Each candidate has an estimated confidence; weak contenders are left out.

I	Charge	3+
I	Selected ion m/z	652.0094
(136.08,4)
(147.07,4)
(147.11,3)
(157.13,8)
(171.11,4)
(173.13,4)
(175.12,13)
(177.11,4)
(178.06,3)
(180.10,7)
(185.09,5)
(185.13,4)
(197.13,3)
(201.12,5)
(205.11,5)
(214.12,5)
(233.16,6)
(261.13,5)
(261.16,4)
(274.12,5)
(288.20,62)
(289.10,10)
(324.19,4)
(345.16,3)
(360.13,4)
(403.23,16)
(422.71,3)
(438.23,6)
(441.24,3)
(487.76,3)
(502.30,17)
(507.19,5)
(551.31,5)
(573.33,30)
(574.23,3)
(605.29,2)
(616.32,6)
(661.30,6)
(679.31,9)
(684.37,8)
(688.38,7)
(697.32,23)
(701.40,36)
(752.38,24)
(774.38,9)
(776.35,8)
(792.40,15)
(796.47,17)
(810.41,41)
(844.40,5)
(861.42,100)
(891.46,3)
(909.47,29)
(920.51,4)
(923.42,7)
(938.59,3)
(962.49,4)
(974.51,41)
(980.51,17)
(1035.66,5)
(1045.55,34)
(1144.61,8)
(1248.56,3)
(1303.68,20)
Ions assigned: 175.12 = y1, 288.20 = y2, 403.23 = y3, 502.30 = y4, 573.33 = y5, 701.40 = y6, 861.42 = y7, 974.51 = y8, 487.76 = y8++, 1045.55 = y9, 1144.61 = y10, 261.13 = b2, 697.32 = b6, 810.41 = b7, 909.47 = b8, 980.51 = b9, 684.37 = y6-NH3, 844.40 = y7-NH3, 422.71 = y7-NH3++, 197.13 = b2-CH4SO, 679.31 = b6-H2O, 792.40 = b7-H2O, 891.46 = b8-H2O, 157.13 = int AI-CO, 171.11 = int VA, 185.13 = int AI, 233.16 = int FL-CO, 261.16 = int FL, 274.12 = int IC[Carbamidomethyl], 289.10 = int C[Carbamidomethyl]Q, 345.16 = int AIC[Carbamidomethyl], 360.13 = int C[Carbamidomethyl]QA
Proposed peptide: LM[Oxidation]STTFLVAIC[Carbamidomethyl]QAVDLR [80%] / LMSTTYLVALC[Carbamidomethyl]QAVDLR [10%]
Neutral mass: 1953.006 Da

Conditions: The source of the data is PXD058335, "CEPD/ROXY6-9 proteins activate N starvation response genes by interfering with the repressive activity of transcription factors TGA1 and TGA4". The sample analysed here came from Arabidopsis thaliana. Digestion protease: trypsin. The instrument was Q Exactive HF. Processing: isotope clusters collapsed and converted to charge 1; other peaks left as measured.